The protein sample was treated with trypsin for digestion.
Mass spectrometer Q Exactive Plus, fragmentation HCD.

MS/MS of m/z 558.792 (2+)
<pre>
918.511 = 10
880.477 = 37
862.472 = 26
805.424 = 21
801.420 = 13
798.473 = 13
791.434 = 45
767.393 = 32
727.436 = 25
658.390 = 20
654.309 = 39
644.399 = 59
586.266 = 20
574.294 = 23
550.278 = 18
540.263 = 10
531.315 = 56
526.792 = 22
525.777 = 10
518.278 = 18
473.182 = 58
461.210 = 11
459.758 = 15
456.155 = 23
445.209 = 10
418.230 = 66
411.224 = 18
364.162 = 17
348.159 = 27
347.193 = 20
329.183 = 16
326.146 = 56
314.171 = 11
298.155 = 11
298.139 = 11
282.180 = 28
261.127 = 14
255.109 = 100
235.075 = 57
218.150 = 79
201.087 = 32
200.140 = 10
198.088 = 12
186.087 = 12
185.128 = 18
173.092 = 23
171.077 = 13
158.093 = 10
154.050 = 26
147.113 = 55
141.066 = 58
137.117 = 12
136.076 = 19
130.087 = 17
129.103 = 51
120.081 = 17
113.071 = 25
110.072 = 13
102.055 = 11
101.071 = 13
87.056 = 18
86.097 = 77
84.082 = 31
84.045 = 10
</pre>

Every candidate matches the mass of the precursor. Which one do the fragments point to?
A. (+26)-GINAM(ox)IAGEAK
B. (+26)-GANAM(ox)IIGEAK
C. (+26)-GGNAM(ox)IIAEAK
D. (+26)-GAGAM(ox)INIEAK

Candidate C: (+26)-GGNAM(ox)IIAEAK.

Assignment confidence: 90%
Assigned peaks:
| m/z | ion |
|---|---|
| 84.045 | b1 |
| 84.082 | K-NH3 immonium |
| 86.097 | L/I immonium |
| 87.056 | N immonium |
| 102.055 | E immonium |
| 113.071 | a2 |
| 129.103 | y1-H2O |
| 130.087 | y1-NH3 |
| 141.066 | b2 |
| 147.113 | y1 |
| 158.093 | int(NA-CO) |
| 173.092 | int(AE-CO) |
| 185.128 | int(IA) |
| 186.087 | int(NA) |
| 200.140 | y2-H2O |
| 201.087 | int(AE) |
| 218.150 | y2 |
| 255.109 | b3 |
| 261.127 | int(M(ox)I) |
| 314.171 | int(IAE) |
| 326.146 | b4 |
| 329.183 | y3-H2O |
| 347.193 | y3 |
| 418.230 | y4 |
| 456.155 | b5-NH3 |
| 473.182 | b5 |
| 526.792 | parent-CH4SO++ |
| 531.315 | y5 |
| 550.278 | parent-NH3++ |
| 586.266 | b6 |
| 644.399 | y6 |
| 727.436 | y7-CH4SO |
| 791.434 | y7 |
| 798.473 | y8-CH4SO |
| 862.472 | y8 |